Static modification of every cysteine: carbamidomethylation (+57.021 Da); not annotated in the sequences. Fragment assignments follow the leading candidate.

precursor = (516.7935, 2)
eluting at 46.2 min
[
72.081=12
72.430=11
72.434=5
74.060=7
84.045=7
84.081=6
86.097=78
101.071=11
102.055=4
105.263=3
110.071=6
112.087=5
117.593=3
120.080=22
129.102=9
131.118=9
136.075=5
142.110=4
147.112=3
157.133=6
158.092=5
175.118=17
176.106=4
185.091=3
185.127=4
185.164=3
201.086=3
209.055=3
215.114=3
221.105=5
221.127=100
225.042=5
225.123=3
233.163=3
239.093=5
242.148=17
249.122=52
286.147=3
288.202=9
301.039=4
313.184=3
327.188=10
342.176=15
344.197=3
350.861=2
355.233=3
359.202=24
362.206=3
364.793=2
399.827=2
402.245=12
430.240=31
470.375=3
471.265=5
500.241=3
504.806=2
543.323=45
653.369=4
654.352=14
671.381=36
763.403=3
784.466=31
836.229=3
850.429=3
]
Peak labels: 175.118 is y1 | 359.202 is y3 | 430.240 is y4 | 543.323 is y5 | 671.381 is y6 | 784.466 is y7 | 249.122 is b2 | 362.206 is b3 | 158.092 is y1-17 | 342.176 is y3-17 | 653.369 is y6-18 | 654.352 is y6-17 | 327.188 is y6-18(2+) | 344.197 is b3-18 | 74.060 is a1 | 221.127 is a2 | 157.133 is internal LA-28 | 185.091 is internal PS | 185.127 is internal LA | 242.148 is internal IQ | 313.184 is internal QLA | 355.233 is internal IQL | 84.045 is immonium Q-17 | 86.097 is immonium L/I | 101.071 is immonium Q | 112.087 is immonium R-17 | 120.080 is immonium F
Assignment: TFIQLAPSR (confidence 99%)
Molecular formula: C47H77N13O13
Bond coverage: 6 of 8
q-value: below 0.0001
Protein match: histidine kinase (NITMOv2_1387, A0A0K2GAB1)
Observed mass: 1031.572 Da
Stretches of unproven order: T1-F2, P7-S8

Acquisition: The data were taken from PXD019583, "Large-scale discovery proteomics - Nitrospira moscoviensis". The material is from Nitrospira moscoviensis. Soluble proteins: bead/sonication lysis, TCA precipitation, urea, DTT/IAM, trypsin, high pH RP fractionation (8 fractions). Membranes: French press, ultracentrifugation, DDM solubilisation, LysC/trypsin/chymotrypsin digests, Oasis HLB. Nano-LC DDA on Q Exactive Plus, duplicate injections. Conditions of this sample: run type: fraction series; strain: M-1; genome: NZ_CP011801.1; material: cells; medium: NOB mineral salts medium with nitrite; setting: membrane bioreactor, steady state; extract: soluble protein fraction, high pH reversed-phase fractionated; fraction: high pH fraction 8. The protease here was trypsin.